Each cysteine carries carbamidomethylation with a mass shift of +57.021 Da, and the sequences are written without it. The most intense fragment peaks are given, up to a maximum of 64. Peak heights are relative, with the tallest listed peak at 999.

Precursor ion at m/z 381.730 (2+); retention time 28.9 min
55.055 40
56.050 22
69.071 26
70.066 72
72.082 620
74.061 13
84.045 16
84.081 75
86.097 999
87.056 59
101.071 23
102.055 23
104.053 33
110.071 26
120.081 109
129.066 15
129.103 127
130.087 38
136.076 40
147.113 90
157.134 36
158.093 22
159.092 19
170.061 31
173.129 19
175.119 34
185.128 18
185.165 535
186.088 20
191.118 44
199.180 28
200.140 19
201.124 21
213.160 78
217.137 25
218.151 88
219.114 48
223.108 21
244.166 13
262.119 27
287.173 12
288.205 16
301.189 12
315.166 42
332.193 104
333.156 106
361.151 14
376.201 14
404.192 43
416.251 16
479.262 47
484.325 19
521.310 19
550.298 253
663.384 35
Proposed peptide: VIAFNAK, 99%
PTMs: none | Elemental formula: C36H59N9O9 | Intensity explained: 85% | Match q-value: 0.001 | Residues whose order the peaks leave open: none
Identified fragments:
y1 +K: 147.113
y2 +A: 218.151
y3 +N: 332.193
y4 +F: 479.262
y5 +A: 550.298
y6 +I: 663.384
b2 +VI: 213.160
y1-18: 129.103
y1-17: 130.087
y2-18: 200.140
y2-17: 201.124
y3-17: 315.166
a2: 185.165
internal IA-28: 157.134
internal NA-28: 158.093
internal IA: 185.128
internal NA: 186.088
internal AF-28: 191.118
internal AF: 219.114
internal FN: 262.119
internal AFN: 333.156
internal AFNA: 404.192
imm V: 72.082
imm K-17: 84.081
imm L/I: 86.097
imm N: 87.056
imm F: 120.081

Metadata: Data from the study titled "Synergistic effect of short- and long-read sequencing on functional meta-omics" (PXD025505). The study compares short-read, long-read and hybrid metagenomic assemblies for gene and protein prediction. For one human fecal sample from a healthy volunteer, metatranscriptomic and metaproteomic data were used to check the metagenome-based protein predictions. The single metaproteomic run is searched against the predicted protein databases. Experimental condition: organism: human gut metagenome; material: feces; clinical group: healthy; extract: protein fraction from sequential DNA/RNA/protein extraction, in-gel tryptic digest. Protein digestion was performed with trypsin. Mass spectrometer: Q Exactive HF.